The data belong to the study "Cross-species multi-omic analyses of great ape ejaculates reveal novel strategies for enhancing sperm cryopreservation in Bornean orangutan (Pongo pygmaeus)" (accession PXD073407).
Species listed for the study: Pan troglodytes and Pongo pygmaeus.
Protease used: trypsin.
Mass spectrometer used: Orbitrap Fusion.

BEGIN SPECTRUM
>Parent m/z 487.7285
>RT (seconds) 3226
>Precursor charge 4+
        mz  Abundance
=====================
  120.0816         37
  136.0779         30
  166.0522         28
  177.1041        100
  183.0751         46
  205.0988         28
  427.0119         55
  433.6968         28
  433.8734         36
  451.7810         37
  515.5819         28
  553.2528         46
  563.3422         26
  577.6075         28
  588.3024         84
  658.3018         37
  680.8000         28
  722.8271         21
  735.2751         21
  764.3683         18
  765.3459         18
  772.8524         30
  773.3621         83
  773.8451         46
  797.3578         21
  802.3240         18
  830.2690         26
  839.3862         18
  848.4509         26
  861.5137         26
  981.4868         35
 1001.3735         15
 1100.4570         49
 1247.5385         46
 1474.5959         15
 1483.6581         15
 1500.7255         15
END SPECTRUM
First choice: unidentified
Measured neutral mass: 1946.885 Da